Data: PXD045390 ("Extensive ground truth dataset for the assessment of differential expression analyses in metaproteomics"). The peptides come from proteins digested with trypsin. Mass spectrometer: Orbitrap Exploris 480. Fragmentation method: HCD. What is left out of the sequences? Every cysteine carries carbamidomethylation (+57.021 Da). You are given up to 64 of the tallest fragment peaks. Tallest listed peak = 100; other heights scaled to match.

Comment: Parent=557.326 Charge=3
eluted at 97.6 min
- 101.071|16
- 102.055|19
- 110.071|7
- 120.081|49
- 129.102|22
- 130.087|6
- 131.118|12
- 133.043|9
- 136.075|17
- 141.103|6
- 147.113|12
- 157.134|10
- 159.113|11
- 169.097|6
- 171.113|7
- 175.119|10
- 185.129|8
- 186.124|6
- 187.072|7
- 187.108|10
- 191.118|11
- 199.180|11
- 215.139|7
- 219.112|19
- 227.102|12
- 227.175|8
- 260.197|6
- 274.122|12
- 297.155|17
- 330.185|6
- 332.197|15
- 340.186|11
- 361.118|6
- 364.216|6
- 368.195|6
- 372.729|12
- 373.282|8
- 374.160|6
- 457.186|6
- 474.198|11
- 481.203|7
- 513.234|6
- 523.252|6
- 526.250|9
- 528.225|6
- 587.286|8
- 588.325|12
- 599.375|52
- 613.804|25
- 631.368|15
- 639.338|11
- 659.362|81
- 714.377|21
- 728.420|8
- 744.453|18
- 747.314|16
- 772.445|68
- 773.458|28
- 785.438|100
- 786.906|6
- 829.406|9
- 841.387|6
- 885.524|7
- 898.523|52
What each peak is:
m/z 147.113: y1 +K
m/z 260.197: y2 +L
m/z 373.282: y3 +L
m/z 599.375: y5 +PE
m/z 728.420: y6 +E
m/z 785.438: y7 +G
m/z 898.523: y8 +L
m/z 588.325: b5
m/z 659.362: b6 +A
m/z 330.185: b6 2+
m/z 772.445: b7 +L
m/z 885.524: b8 +L
m/z 129.102: y1-H2O
m/z 130.087: y1-NH3
m/z 631.368: a6
m/z 744.453: a7
m/z 157.134: AL-CO internal
m/z 171.113: LG internal
m/z 185.129: AL internal
m/z 187.072: GE internal
m/z 199.180: LL-CO internal
m/z 227.102: EP internal
m/z 227.175: LL internal
m/z 340.186: PEL internal
m/z 101.071: imm. Q
m/z 102.055: imm. E
m/z 120.081: imm. F
Potential peptides:
#1 FRVGQALLGEPELLK - 99%
Elemental formula: C77H128N20O21
Monoisotopic mass: 1668.9563 Da
Backbone bonds with an ion: 9 of 14
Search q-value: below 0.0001
Measured neutral mass: 1668.956 Da
Stretches of unproven order: F1-Q5, P11-E12